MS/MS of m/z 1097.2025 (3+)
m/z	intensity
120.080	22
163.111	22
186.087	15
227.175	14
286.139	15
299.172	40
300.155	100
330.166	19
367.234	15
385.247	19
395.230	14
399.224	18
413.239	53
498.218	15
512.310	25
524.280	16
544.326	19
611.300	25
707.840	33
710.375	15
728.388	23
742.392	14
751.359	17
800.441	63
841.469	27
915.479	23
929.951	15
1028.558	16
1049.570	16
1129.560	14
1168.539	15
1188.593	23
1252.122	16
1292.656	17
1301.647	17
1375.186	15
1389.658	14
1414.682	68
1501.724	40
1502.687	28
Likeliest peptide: ADIIVSELLGSFADN[Deamidated]ELSPEC[Carbamidomethyl]LDGAQHFLK (confidence 0.85)
Modified residues: deamidation on N15 and carbamidomethylation on C21 | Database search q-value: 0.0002 | From protein: Protein arginine N-methyltransferase 5 (PRMT5, O14744) | Protein positions: 429-458 | Neutral mass: 3288.586 Da
Matched peaks: imm F = 120.080, int II = 227.175, int LDG = 286.139, b3+ = 300.155, int SEL = 330.166, a4+ = 385.247, b4-H2O+ = 395.230, b4+ = 413.239, b5+ = 512.310, y4+ = 544.326, y12++ = 707.840, b7-H2O+ = 710.375, b7+ = 728.388, y13++ = 751.359, y7+ = 800.441, b8+ = 841.469, y8+ = 915.479, y16++ = 929.951, y9+ = 1028.558, y21++ = 1168.539, y10+ = 1188.593, y25++ = 1389.658, y12+ = 1414.682, y13+ = 1501.724

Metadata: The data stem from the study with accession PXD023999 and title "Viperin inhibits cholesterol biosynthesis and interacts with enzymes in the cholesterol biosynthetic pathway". Sample: Homo sapiens. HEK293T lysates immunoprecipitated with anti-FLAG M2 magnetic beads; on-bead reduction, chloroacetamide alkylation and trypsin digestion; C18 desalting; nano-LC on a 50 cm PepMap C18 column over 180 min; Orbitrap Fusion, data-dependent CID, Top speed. Sample details: strain: HEK293T; material: cells; genotype: 3x-FLAG-viperin overexpression; treatment: anti-FLAG pull-down; extract: anti-FLAG immunoprecipitation. Peptides were produced with trypsin as the protease. Instrument = Orbitrap Fusion; fragmentation = HCD.